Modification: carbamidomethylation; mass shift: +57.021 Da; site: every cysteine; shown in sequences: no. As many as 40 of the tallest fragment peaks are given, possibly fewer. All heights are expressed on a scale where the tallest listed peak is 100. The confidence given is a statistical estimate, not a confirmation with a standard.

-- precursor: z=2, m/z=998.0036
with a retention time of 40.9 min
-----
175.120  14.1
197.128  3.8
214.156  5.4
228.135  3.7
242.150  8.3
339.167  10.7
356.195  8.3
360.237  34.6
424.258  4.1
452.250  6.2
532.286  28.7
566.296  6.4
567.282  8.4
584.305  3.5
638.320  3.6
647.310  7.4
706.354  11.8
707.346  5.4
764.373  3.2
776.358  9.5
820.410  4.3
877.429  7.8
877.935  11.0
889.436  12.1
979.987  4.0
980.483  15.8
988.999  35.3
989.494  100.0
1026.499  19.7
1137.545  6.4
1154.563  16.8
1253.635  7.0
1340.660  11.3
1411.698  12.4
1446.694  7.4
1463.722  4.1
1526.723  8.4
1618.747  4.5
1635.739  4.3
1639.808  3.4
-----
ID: QLNLDASVQHLEDGDGKR (very high)
Chemical formula: C82H135N27O31 | Mass error: +5.5 ppm | From protein: tRNA-splicing endonuclease subunit Sen54 (TSEN54, Q7Z6J9) | Protein positions: 183-200 | Precursor neutral mass: 1993.993 Da
Explained peaks:
-----
175.120  14.1 = y1
197.128  3.8 = unassigned
214.156  5.4 = a2
228.135  3.7 = int LN
242.150  8.3 = b2
339.167  10.7 = b3-NH3
356.195  8.3 = b3
360.237  34.6 = y3
424.258  4.1 = unassigned
452.250  6.2 = b4-NH3
532.286  28.7 = y5
566.296  6.4 = b5-H2O
567.282  8.4 = b5-NH3
584.305  3.5 = b5
638.320  3.6 = b6-NH3
647.310  7.4 = y6
706.354  11.8 = y13 2+
707.346  5.4 = unassigned
764.373  3.2 = unassigned
776.358  9.5 = y7
820.410  4.3 = y15 2+
877.429  7.8 = y16 2+
877.935  11.0 = y16 2+ 13C
889.436  12.1 = y8
979.987  4.0 = unassigned
980.483  15.8 = unassigned
988.999  35.3 = precursor-H2O 2+
989.494  100.0 = precursor-NH3 2+
1026.499  19.7 = y9
1137.545  6.4 = y10-NH3
1154.563  16.8 = y10
1253.635  7.0 = y11
1340.660  11.3 = y12
1411.698  12.4 = y13
1446.694  7.4 = b13-NH3
1463.722  4.1 = b13
1526.723  8.4 = y14
1618.747  4.5 = b15-NH3
1635.739  4.3 = unassigned
1639.808  3.4 = y15
-----

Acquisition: Sample source (organism): Homo sapiens. Cleaved with trypsin. Peptide fragmentation: HCD.